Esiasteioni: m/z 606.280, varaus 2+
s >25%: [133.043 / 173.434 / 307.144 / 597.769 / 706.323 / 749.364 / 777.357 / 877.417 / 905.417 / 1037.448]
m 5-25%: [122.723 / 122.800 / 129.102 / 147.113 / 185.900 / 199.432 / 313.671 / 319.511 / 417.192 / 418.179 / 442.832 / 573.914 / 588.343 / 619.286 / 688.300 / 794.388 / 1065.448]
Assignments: 147.113 = y1, 307.144 = y2, 417.192 = b3, 619.286 = b5, 706.323 = b6, 777.357 = b7, 905.417 = b8, 1065.448 = b9, 129.102 = y1-H2O, 418.179 = y3-NH3, 1037.448 = y9-H2O, 749.364 = a7, 877.417 = a8, 597.769 = prec-NH3²⁺, 133.043 = Imm-C(cam)
Interpretation: REMTTSAQC[Carbamidomethyl]K
Confidence in the match: near certain, 99%
Mods: carbamidomethylation on C9
Chemical formula: C46H82N16O18S2
Share of listed intensity explained: 74%
Bond coverage: 6 of 9
Neutral mass: 1210.545 Da

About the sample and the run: Origin (species): Mus musculus. Experimental condition: material: testis lysate; treatment: SLX/SLXL1 antibody immunoprecipitation. Digestion: trypsin. Fragmentation: HCD.